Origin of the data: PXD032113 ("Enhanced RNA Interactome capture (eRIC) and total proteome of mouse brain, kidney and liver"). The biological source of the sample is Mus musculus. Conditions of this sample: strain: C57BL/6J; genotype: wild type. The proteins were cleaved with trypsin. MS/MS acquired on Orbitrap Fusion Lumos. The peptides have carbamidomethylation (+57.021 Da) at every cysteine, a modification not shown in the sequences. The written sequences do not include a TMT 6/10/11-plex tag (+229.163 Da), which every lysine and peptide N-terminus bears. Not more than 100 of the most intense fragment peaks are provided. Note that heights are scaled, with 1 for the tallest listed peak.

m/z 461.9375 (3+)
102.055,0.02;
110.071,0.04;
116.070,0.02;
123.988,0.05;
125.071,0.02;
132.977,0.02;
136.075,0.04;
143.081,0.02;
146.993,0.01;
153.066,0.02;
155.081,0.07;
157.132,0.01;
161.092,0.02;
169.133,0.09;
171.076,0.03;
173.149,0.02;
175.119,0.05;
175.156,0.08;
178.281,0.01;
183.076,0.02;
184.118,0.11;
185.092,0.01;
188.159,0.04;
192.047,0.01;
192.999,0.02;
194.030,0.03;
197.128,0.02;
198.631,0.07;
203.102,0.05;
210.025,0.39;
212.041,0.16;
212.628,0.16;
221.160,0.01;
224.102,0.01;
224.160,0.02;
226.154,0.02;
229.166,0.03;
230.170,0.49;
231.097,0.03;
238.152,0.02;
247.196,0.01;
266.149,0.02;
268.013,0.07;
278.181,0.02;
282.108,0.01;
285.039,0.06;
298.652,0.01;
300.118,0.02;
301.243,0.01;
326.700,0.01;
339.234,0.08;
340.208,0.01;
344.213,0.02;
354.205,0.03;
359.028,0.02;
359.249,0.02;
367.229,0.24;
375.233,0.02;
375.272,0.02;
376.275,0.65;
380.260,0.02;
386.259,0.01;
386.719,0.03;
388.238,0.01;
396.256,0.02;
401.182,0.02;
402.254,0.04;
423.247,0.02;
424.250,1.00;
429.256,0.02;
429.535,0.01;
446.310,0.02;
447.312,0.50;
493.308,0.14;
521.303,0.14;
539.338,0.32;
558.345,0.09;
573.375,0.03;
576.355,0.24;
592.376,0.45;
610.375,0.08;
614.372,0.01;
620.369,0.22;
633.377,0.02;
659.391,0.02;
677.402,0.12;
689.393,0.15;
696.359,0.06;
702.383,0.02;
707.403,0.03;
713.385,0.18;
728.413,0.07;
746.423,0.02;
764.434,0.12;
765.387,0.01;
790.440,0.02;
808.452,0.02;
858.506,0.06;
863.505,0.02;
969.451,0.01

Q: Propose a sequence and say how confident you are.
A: HGPVSTEAK (almost certain)

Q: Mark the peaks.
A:
102.055 → imm E
110.071 → imm H
155.081 → internal-GP
169.133 → internal-PV-28
184.118 → b1^2+
197.128 → internal-PV
203.102 → internal-TE-28
212.628 → b2^2+
224.160 → y2^2+
230.170 → intact tag
231.097 → internal-TE
339.234 → a1
354.205 → b5^2+
359.249 → y1-17
367.229 → b1
376.275 → y1
396.256 → a2
423.247 → y6-18^2+
424.250 → b2
447.312 → y2
493.308 → a3
521.303 → b3
558.345 → y3-18
576.355 → y3
592.376 → a4
620.369 → b4
659.391 → y4-18
677.402 → y4
689.393 → b5-18
707.403 → b5
746.423 → y5-18
764.434 → y5
790.440 → b6-18
808.452 → b6
863.505 → y6

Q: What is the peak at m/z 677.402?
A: The ion y4 accounts for m/z 677.402: the last 4 residues (TEAK), charge 1+.